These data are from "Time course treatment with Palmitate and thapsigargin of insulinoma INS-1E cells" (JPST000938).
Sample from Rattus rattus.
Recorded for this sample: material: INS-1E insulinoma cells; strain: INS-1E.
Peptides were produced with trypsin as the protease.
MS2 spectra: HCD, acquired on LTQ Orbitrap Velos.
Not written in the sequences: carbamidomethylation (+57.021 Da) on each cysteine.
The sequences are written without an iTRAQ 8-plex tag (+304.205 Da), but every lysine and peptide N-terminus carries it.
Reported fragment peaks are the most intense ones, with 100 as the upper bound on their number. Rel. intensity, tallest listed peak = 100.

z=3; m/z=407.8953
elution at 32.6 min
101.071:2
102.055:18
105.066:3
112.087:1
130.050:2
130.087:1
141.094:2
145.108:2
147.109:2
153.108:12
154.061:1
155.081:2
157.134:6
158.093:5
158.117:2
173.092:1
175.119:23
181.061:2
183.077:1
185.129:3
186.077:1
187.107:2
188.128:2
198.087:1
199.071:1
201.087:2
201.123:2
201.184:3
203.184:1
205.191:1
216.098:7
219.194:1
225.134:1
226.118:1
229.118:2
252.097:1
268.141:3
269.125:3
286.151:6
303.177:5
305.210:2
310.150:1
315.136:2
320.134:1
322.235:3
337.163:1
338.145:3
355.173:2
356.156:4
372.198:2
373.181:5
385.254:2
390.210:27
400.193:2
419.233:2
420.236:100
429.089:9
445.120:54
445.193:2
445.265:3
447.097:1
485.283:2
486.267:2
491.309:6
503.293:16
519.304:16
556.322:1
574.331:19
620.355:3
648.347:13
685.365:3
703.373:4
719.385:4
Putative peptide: DVEALSQR
Confidence: 0.99
Modified residues: only the fixed ones | Elemental formula: C44[13C]7H88N15[15N]O18 | Explained intensity: 68% | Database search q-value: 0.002 | From protein: Myosin-10 (Myh10, Q9JLT0) | Location: 1400-1407 | Neutral mass: 1220.664 Da
Ions assigned:
175.119	y1
303.177	y2
390.210	y3
503.293	y4
574.331	y5
703.373	y6
420.236	b1
519.304	b2
648.347	b3
719.385	b4
158.093	y1-NH3
286.151	y2-NH3
372.198	y3-H2O
373.181	y3-NH3
485.283	y4-H2O
486.267	y4-NH3
556.322	y5-H2O
685.365	y6-H2O
491.309	a2
620.355	a3
157.134	int. AL-CO
173.092	int. EA-CO
183.077	int. EA-H2O
185.129	int. AL
198.087	int. SQ-H2O
201.087	int. EA
201.123	int. LS
216.098	int. SQ
229.118	int. VE
101.071	immonium Q
102.055	immonium E
112.087	immonium R-NH3
305.210	intact tag